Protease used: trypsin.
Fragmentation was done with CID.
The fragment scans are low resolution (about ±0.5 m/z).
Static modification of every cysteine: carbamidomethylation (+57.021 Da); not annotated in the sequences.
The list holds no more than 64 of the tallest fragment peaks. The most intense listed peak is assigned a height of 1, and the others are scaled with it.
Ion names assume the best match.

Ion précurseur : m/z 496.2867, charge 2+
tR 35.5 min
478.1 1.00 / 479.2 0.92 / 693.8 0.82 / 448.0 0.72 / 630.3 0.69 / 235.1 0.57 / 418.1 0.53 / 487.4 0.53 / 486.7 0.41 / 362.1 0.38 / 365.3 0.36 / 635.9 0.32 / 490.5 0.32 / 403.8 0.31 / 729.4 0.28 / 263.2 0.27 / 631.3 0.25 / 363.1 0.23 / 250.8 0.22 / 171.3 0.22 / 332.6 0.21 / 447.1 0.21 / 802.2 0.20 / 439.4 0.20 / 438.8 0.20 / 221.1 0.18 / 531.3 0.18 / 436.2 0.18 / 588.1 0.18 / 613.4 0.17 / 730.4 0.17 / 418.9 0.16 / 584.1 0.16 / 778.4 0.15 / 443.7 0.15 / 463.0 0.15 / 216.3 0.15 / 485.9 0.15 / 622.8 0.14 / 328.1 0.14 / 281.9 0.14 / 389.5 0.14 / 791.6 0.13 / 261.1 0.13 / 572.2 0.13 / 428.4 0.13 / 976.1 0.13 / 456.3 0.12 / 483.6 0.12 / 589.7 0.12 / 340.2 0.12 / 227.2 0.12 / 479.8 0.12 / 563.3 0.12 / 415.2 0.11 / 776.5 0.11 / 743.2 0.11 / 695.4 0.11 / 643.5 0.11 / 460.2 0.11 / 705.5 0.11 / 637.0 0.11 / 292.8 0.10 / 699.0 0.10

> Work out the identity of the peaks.
531.3,y4
630.3,y5 +V
729.4,y6 +V
365.3,y6++
438.8,y7++ +F
263.2,b2 +DF
362.1,b3 +V
613.4,y5-NH3
572.2,b5-NH3
235.1,a2
487.4,precursor-H2O++
631.3,y5 isotope
730.4,y6 isotope

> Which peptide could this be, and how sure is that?
DFVVQHLK[Label:13C(6)], very strong

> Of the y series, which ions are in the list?
y4, y5, y6 and y7.

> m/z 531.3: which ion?
Peak at m/z 531.3, assigned y4: the last 4 residues (QHLK), charge 1+.

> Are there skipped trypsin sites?
There are none.

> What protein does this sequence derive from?
Sushi domain-containing protein 2 (Susd2, Q9DBX3), residues 75 to 82.